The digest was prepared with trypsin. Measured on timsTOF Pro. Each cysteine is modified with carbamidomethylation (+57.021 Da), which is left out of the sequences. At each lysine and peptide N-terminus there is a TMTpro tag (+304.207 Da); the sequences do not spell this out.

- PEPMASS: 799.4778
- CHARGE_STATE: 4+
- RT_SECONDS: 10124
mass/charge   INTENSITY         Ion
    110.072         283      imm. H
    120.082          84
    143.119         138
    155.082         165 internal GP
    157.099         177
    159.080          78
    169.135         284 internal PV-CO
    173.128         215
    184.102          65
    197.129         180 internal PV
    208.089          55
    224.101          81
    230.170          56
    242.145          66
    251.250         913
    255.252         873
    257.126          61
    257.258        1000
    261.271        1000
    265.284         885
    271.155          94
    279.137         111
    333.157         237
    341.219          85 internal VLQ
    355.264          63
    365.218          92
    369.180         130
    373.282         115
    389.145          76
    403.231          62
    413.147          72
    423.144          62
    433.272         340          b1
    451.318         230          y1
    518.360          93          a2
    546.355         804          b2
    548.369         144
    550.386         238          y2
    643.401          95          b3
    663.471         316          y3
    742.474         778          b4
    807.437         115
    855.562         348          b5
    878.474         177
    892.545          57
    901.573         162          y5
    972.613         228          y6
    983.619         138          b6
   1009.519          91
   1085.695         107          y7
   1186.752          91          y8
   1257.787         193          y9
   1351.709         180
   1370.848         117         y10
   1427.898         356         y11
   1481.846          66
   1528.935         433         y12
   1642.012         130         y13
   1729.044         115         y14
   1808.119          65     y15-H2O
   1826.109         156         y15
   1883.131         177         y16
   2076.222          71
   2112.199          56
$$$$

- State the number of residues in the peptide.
  It has 25 residues.

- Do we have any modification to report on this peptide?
  No, there is none to report.

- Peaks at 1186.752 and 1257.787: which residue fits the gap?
  A gap of 71.035 fits alanine (A), residue mass 71.037.

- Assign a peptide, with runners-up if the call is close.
    QIPVLQTNNGPSLTGLATIATHLVK 99%

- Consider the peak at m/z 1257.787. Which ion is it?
  The annotation at m/z 1257.787 is y9, which stands for the last 9 residues (ATIATHLVK), charge 1+.

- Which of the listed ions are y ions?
  y1, y2, y3, y5, y6, y7, y8, y9, y10, y11, y12, y13, y14, y15 and y16.

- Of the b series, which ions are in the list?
  b1, b2, b3, b4, b5 and b6.